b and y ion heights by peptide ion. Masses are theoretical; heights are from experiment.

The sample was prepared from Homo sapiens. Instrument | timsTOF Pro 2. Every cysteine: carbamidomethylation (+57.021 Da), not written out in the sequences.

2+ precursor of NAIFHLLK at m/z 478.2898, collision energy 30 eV
373.28 / 36 = y3, 510.34 / 100 = y4,
583.30 / 37 = b5, 657.41 / 97 = y5,
696.38 / 52 = b6, 770.49 / 73 = y6,
841.53 / 25 = y7

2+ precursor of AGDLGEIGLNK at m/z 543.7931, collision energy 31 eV
244.09 / 32 = b3, 261.16 / 32 = y2,
357.18 / 100 = b4, 414.20 / 38 = b5,
431.26 / 41 = y4, 544.35 / 20 = y5,
673.39 / 18 = y6, 730.41 / 81 = y7,
843.49 / 30 = y8, 958.52 / 8 = y9

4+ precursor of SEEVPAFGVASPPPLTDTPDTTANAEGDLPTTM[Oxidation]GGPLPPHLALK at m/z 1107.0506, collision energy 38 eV
346.12 / 100 = b3, 445.19 / 21 = b4,
542.25 / 57 = b5, 760.35 / 17 = b7,
916.44 / 22 = b9, 987.48 / 36 = b10,
1074.51 / 43 = b11, 1171.56 / 88 = b12,
1315.66 / 45 = y26^2

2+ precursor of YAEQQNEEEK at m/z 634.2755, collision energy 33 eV
235.11 / 100 = b2, 276.16 / 22 = y2,
364.15 / 58 = b3, 405.20 / 66 = y3,
492.21 / 47 = b4, 534.24 / 61 = y4,
620.27 / 74 = b5, 648.28 / 47 = y5,
734.31 / 24 = b6, 776.34 / 57 = y6,
863.35 / 44 = b7, 904.40 / 25 = y7,
992.40 / 12 = b8, 1033.44 / 43 = y8,
1104.48 / 15 = y9, 1121.44 / 40 = b9

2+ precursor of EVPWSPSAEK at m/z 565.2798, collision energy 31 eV
347.19 / 18 = y3, 434.22 / 19 = y4,
531.28 / 100 = y5, 618.31 / 50 = y6,
804.39 / 34 = y7, 901.44 / 27 = y8

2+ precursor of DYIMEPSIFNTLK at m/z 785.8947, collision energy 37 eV
279.10 / 76 = b2, 361.24 / 27 = y3,
392.18 / 63 = b3, 475.29 / 18 = y4,
523.22 / 86 = b4, 622.36 / 36 = y5,
652.26 / 29 = b5, 735.44 / 35 = y6,
749.32 / 53 = b6, 822.47 / 15 = y7,
919.52 / 100 = y8, 949.43 / 32 = b8,
1048.57 / 13 = y9, 1179.61 / 17 = y10,
1292.69 / 49 = y11

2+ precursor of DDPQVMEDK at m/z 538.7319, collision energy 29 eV
231.06 / 29 = b2, 262.14 / 34 = y2,
328.11 / 30 = b3, 391.18 / 40 = y3,
456.17 / 26 = b4, 522.22 / 75 = y4,
555.24 / 46 = b5, 621.29 / 95 = y5,
686.28 / 7 = b6, 749.35 / 38 = y6,
815.32 / 26 = b7, 846.40 / 100 = y7

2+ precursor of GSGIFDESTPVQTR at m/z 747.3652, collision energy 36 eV
276.17 / 24 = y2, 315.17 / 49 = b4,
404.23 / 59 = y3, 462.23 / 18 = b5,
503.29 / 50 = y4, 577.26 / 25 = b6,
600.35 / 100 = y5, 701.39 / 60 = y6,
706.30 / 32 = b7, 788.43 / 34 = y7,
793.34 / 26 = b8, 894.38 / 18 = b9,
917.47 / 81 = y8, 991.44 / 21 = b10,
1032.50 / 54 = y9, 1179.56 / 23 = y10

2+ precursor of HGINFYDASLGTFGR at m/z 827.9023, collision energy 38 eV
308.17 / 55 = b3, 379.21 / 100 = y3,
422.21 / 47 = b4, 480.26 / 45 = y4,
537.28 / 26 = y5, 569.28 / 89 = b5,
650.36 / 26 = y6, 732.35 / 25 = b6,
737.39 / 23 = y7, 808.43 / 23 = y8,
847.37 / 11 = b7, 918.41 / 11 = b8,
923.46 / 13 = y9, 1086.52 / 27 = y10,
1118.53 / 42 = b10, 1233.59 / 25 = y11,
1347.63 / 11 = y12

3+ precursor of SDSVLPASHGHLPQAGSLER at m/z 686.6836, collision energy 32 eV
290.10 / 50 = b3, 389.17 / 49 = b4,
417.25 / 9 = y3, 429.23 / 47 = y8^2,
485.77 / 33 = y9^2, 502.25 / 42 = b5,
504.28 / 10 = y4, 544.76 / 44 = b11^2,
561.30 / 22 = y5, 582.81 / 50 = y11^2,
632.34 / 31 = y6, 651.34 / 44 = y12^2,
694.86 / 21 = y13^2, 760.39 / 32 = y7,
778.90 / 100 = y15^2, 835.44 / 24 = y16^2,
857.45 / 33 = y8, 884.98 / 30 = y17^2,
942.47 / 34 = b19^2, 970.53 / 10 = y9,
1107.59 / 19 = y10